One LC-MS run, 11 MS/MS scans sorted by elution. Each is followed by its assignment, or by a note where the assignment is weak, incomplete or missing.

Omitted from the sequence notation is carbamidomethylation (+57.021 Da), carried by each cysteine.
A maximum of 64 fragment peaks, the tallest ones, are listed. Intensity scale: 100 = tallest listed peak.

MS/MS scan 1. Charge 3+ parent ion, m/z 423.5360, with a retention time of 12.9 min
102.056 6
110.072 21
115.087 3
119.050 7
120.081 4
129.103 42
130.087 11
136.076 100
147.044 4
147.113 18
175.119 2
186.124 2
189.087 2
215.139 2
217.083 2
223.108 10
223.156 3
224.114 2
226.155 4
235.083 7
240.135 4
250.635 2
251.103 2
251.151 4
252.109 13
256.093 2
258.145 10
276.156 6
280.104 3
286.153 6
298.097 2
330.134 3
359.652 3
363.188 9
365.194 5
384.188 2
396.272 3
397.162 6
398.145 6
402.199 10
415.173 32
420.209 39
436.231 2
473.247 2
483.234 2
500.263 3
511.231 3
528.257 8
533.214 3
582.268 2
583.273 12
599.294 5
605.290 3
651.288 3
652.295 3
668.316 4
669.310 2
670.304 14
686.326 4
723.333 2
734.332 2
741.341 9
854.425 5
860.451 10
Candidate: YNHIASYGSEK (0.99)
PTMs: none
Formula: C56H81N15O19
Precursor error: +2.2 ppm
Fragment annotation: imm. Y 136.076 | y1-H2O 129.103 | y4 420.209 | b3 415.173 | imm. H 110.072 | y1 147.113 | y6 670.304 | internal NH 252.109 | y5 583.273 | y1-NH3 130.087 | internal SY-CO 223.108 | y4-H2O 402.199 | y2-H2O 258.145 | y3 363.188 | y7 741.341 | b4 528.257 | b3-NH3 398.145 | y2 276.156 | imm. E 102.056 | b3-H2O 397.162 | b5 599.294 | internal NHI 365.194 | y8 854.425 | b6-H2O 668.316 | b6 686.326 | internal HI 251.151 | internal HI-CO 223.156 | a4 500.263 | b4-NH3 511.231 | y6-H2O 652.295 | b5-NH3 582.268 | y7-H2O 723.333 | internal SE 217.083 | internal NH-CO 224.114 | internal SE-CO 189.087 | internal SY 251.103 | internal NHIA 436.231

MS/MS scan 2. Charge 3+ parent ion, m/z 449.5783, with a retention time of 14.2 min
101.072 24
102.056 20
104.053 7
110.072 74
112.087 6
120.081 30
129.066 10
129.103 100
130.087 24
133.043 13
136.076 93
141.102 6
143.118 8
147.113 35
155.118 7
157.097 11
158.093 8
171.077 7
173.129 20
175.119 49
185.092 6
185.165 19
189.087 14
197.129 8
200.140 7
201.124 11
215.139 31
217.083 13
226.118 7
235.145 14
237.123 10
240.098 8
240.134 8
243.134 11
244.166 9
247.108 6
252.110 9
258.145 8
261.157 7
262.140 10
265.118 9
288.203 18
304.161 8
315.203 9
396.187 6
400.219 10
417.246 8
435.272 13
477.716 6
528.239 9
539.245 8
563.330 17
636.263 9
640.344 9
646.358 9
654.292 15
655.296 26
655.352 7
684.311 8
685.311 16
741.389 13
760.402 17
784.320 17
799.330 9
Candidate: KEAAQQQQFIR (0.99)
PTMs: none
Formula: C58H95N19O18
Precursor error: +2.1 ppm
Fragment annotation: y1 175.119 | imm. F 120.081 | imm. Q 101.072 | imm. E 102.056 | y2 288.203 | y4 563.330 | y3 435.272 | b4 400.219 | y1-NH3 158.093 | b2 258.145 | b2-H2O 240.134 | imm. R-NH3 112.087

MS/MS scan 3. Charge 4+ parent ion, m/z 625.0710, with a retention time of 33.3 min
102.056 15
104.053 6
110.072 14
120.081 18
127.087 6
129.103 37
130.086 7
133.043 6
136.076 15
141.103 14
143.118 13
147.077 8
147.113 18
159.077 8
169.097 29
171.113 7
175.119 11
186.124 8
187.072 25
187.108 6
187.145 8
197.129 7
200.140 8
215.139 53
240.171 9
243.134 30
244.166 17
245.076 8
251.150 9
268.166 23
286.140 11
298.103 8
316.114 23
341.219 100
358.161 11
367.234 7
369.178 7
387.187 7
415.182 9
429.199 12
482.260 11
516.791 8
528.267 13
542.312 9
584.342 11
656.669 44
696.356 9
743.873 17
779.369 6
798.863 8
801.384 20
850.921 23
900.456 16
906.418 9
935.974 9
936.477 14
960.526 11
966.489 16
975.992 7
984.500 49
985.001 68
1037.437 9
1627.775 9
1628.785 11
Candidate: IEDAVPAVVDGESKKEEN[Deamidated]GSVPPK at M+2 (0.90)
PTMs: deamidation on N18
Formula: C107H175N27O41
Fragment annotation: y3 341.219 | y19^2 isotope 985.001 | a2 215.139 | y19^2 984.500 | y19^3 656.669 | y1-H2O 129.103 | b2 243.134 | internal PA 169.097 | internal DA 187.072 | internal AVP 268.166 | y16^2 850.921 | internal EDA 316.114 | y15^2 801.384 | y1 147.113 | y14^2 743.873 | y2 244.166 | y17^2 900.456 | imm. E 102.056 | internal PA-CO 141.103 | y18^2 isotope 936.477 | b5 528.267 | b4 429.199 | y6 584.342 | b3 358.161 | internal DAV 286.140 | internal PAVVD 482.260 | internal EDAV 415.182 | y18^2 935.974 | b7 696.356 | internal DA-CO 159.077 | internal EDA-H2O 298.103 | internal ED 245.076 | internal KEE-H2O 369.178 | y3^2 171.113 | internal KEE 387.187 | internal VPAV 367.234 | y19-NH3^2 975.992 | internal VP 197.129 | y1-NH3 130.086 | internal SV 187.108

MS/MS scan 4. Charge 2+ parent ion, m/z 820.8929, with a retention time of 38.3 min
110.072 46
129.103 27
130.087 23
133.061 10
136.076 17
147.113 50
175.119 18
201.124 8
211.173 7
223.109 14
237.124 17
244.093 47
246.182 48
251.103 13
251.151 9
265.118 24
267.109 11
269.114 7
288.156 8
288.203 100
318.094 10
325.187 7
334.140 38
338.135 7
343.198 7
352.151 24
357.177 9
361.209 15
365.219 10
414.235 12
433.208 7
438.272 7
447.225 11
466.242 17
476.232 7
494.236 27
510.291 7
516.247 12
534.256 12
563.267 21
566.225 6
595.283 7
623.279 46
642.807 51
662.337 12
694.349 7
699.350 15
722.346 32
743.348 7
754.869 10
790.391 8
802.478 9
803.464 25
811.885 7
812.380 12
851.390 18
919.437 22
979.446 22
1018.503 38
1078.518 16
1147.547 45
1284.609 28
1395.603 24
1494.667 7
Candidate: not identified

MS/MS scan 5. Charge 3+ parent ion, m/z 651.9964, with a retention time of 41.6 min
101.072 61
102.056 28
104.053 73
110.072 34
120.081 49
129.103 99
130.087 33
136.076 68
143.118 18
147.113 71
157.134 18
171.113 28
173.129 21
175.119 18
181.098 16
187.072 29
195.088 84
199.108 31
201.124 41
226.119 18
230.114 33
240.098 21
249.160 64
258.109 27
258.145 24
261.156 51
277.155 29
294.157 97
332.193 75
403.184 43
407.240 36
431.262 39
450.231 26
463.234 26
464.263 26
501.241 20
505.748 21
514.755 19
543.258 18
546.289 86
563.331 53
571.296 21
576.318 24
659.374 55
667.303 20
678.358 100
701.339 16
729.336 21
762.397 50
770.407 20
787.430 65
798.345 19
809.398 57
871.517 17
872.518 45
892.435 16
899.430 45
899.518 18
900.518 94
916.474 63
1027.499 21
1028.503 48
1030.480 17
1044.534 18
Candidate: no confident match

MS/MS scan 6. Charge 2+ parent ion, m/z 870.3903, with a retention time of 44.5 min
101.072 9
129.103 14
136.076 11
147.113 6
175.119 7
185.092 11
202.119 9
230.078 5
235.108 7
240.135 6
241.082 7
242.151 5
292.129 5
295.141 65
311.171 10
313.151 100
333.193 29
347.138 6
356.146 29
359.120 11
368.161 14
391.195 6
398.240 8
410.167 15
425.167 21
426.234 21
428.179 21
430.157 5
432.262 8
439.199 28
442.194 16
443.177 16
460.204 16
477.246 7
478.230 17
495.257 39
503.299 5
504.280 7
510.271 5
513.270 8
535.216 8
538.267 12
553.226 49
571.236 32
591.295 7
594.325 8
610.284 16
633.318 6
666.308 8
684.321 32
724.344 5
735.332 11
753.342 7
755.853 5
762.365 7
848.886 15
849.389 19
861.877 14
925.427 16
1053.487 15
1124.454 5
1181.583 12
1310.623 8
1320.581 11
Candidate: [Carbamyl]-ADEAEKQYEEISER (0.35)
Fragment annotation: y7 925.427 | y8 1053.487 | precursor-NH3^2 861.877 | y9 1181.583 | b3 359.120 | imm. Y 136.076 | imm. Q 101.072 | y10 1310.623 | y6 762.365 | y9^2 591.295 | y1 175.119 | y4 504.280 | y3 391.195 | y5 633.318 | y12^2 755.853 | b4 430.157 | b2 230.078

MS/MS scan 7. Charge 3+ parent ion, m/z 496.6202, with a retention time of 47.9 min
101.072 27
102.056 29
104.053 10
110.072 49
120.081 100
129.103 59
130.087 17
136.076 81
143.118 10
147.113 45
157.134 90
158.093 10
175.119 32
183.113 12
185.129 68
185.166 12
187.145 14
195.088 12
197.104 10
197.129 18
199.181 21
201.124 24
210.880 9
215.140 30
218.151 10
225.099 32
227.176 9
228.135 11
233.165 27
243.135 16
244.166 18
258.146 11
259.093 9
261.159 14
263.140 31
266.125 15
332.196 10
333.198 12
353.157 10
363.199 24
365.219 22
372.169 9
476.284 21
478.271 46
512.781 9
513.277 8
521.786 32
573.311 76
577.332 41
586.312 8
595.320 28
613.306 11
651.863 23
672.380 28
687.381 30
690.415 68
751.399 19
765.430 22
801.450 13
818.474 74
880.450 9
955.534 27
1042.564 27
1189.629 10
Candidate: IALFSHQLTITSR at M+1 (0.99)
PTMs: none
Formula: C67H111N19O19
Fragment annotation: imm. F 120.081 | a2 157.134 | y7 818.474 | b2 185.129 | y6 690.415 | imm. H 110.072 | y8^2 478.271 | y5 577.332 | y1 175.119 | y9^2 521.786 | internal SH 225.099 | internal LT 215.140 | y12^2 687.381 | y10^2 595.320 | imm. Q 101.072 | y8 955.534 | y9 1042.564 | internal LF-CO 233.165 | y3 363.199 | y11^2 651.863 | y4 476.284 | internal LT-H2O 197.129 | internal HQ 266.125 | internal LF 261.159 | internal LT-CO 187.145 | y7-NH3 801.450 | internal ALF 332.196 | internal SH-CO 197.104 | y1-NH3 158.093 | y10 1189.629 | internal SHQ 353.157 | internal FSH 372.169 | y9-H2O^2 512.781 | y10-H2O^2 586.312 | y9-NH3^2 513.277

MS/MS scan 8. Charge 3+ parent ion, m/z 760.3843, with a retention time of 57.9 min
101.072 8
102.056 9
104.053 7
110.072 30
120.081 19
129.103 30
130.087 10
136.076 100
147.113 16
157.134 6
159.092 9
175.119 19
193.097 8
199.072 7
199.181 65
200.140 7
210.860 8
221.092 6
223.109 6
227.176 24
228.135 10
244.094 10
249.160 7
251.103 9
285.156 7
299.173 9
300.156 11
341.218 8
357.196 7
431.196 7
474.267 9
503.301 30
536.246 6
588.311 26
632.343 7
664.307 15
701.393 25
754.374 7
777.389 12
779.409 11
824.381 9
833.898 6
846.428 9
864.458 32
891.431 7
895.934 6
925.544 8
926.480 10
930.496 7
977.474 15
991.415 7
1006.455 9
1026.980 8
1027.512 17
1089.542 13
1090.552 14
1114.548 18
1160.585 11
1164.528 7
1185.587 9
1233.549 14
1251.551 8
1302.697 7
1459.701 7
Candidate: LIYSVNEGNQAYFFEPMKK at M+1 (0.95)
PTMs: none
Formula: C106H156N24O30S
Fragment annotation: imm. Y 136.076 | a2 199.181 | y1-H2O 129.103 | y4 503.301 | b2 227.176 | imm. F 120.081 | y1 147.113 | y8 isotope 1090.552 | y8 1089.542 | y9 1160.585 | y6 779.409 | y7 926.480 | y1-NH3 130.087 | imm. E 102.056 | imm. Q 101.072 | internal PMK 357.196 | y12 1459.701 | y5 632.343 | imm. M 104.053 | precursor-NH3^3 754.374

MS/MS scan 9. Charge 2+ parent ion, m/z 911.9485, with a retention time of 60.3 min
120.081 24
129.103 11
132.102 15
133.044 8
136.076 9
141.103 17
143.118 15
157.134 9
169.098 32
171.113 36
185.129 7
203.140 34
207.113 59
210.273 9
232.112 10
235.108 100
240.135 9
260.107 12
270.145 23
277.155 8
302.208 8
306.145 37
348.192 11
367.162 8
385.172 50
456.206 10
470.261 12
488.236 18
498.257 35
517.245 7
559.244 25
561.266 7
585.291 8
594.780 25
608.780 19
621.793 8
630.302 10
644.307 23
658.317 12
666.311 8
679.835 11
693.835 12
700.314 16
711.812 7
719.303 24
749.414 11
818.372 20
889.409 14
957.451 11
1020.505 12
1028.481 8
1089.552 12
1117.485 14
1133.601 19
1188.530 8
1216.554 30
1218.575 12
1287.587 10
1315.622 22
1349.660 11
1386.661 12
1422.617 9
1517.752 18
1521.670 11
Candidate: SFAPATDISDKECVVAL (0.99)
PTMs: only the fixed ones
Formula: C79H127N19O28S
Precursor error: +0.3 ppm
Fragment annotation: b2 235.108 | a2 207.113 | internal PATD 385.172 | b3 306.145 | internal PATDI 498.257 | y2 203.140 | imm. F 120.081 | internal PAT 270.145 | y10 1133.601 | y14 1517.752 | y1 132.102 | y9 1020.505 | y12 1349.660 | b13 1422.617 | internal APA 240.135 | internal PATDIS 585.291 | y3 302.208 | imm. C(cam) 133.044 | b13^2 711.812 | internal KECV 517.245 | y2-H2O 185.129

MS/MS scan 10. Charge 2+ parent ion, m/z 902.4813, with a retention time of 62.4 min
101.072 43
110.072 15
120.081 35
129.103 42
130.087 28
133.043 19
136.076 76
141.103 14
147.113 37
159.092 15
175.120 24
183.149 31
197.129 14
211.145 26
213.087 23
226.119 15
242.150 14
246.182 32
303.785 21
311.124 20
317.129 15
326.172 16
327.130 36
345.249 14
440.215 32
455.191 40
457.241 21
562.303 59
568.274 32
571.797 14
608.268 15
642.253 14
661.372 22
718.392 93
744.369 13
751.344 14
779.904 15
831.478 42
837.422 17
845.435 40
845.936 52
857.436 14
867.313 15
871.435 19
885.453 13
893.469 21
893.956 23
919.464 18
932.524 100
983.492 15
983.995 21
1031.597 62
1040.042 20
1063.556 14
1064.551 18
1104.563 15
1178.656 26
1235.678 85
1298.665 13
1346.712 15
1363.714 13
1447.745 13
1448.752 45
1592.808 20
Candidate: LPDNQGFVTLGVGCVVK at M+1 (0.99)
PTMs: only the fixed ones
Formula: C80H131N21O24S
Fragment annotation: y9 932.524 | y7 718.392 | y12 1235.678 | y10 1031.597 | y5 562.303 | y16^2 isotope 845.936 | imm. Q 101.072 | y1-H2O 129.103 | y8 831.478 | internal PDNQ 455.191 | y16^2 845.435 | y1 147.113 | internal PDN 327.130 | imm. F 120.081 | b5 568.274 | y2 246.182 | b4 440.215 | a2 183.149 | y1-NH3 130.087 | y11 1178.656 | b2 211.145 | internal PD 213.087 | y6 661.372 | precursor-NH3^2 893.469 | y15 1592.808 | imm. C(cam) 133.043 | b8 871.435 | b3 326.172 | y13-NH3 1346.712 | b6-NH3 608.268 | internal VGC 317.129 | y3 345.249 | b13 1298.665

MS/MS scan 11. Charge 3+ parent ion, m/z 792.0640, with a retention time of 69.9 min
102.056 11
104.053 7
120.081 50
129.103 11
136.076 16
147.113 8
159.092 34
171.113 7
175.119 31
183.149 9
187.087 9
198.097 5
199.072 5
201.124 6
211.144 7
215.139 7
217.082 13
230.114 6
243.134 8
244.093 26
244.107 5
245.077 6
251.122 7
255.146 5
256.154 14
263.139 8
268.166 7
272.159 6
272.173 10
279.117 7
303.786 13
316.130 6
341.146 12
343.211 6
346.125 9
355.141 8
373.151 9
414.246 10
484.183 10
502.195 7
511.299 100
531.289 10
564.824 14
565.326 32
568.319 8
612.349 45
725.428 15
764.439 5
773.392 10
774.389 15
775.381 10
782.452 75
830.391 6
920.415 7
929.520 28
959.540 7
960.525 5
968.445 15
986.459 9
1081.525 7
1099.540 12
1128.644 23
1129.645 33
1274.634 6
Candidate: EGWELNKEITDEFGLTPAAPR at M+1 (0.99)
PTMs: none
Formula: C106H161N27O35
Fragment annotation: y5 511.299 | y8 782.452 | imm. F 120.081 | y6 612.349 | imm. W 159.092 | y1 175.119 | y9 929.520 | b8-H2O 968.445 | y7 725.428 | y5^2 256.154 | internal TD 217.082 | b9 1099.540 | a1 102.056 | y2 272.173 | y4 414.246 | b4-H2O 484.183 | b3 373.151 | b8 986.459 | internal TDE 346.125 | b3-H2O 355.141 | internal EL 243.134 | b9-H2O 1081.525 | b4 502.195 | internal IT 215.139 | internal GL 171.113 | internal DE 245.077 | internal GLT 272.159 | internal WE 316.130 | y12 1274.634 | y3 343.211 | internal TD-H2O 199.072 | y8-H2O 764.439 | internal GW 244.107 | y2-NH3 255.146

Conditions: Sample origin: Actinia fragacea. The sample: extract: SDT buffer protein extract, trypsin digest. Proteins were cut into peptides with trypsin. The mass spectrometer used was Q Exactive HF, with HCD as the fragmentation method.